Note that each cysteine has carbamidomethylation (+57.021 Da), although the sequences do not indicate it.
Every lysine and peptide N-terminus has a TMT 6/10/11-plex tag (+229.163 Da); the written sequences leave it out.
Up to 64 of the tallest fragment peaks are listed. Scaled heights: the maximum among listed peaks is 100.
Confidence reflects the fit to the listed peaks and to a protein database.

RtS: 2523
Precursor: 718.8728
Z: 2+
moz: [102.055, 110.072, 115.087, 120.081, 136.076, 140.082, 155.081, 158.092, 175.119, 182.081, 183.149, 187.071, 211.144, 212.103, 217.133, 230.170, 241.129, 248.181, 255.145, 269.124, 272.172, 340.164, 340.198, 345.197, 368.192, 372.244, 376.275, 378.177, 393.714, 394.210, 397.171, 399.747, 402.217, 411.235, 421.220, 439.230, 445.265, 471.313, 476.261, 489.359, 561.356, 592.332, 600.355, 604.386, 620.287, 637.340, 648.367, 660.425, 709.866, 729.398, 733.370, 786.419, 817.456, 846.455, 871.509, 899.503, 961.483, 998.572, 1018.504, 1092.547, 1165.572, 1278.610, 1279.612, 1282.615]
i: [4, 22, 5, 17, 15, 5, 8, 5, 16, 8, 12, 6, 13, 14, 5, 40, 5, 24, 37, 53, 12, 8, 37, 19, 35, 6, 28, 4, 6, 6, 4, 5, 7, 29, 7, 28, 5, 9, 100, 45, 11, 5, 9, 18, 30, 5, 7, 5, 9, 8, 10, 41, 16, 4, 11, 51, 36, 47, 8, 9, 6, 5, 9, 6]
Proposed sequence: DGW(diox)LLDGFPR [0.90]
Modified residues: dioxidation on W3
Elemental formula: C63[13C]4H98N15[15N]O19
Mass error: +0.8 ppm
Bond coverage: 9 of 9
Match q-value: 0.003
Species: Oceanidesulfovibrio marinus
Neutral mass: 1435.731 Da
Order taken from the database: none
Fragment ions:
476.261: y4
230.170: intact tag
255.145: y2-NH3
961.483: b6
620.287: b3
345.197: b1
120.081: Imm-F
175.119: y1
817.456: y7
272.172: y2
733.370: b4
709.866: parent-H2O(2+)
1092.547: y9
1018.504: b7
402.217: b2
1165.572: b8
158.092: y1-NH3
846.455: b5

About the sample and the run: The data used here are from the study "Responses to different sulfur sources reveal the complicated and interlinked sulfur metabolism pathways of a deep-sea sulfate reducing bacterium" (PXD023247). Species: Oceanidesulfovibrio marinus. Conditions of this sample: run type: fraction series; strain: CS1; material: cells. Proteins were digested with trypsin. MS instrument: Q Exactive Plus | fragmentation: HCD.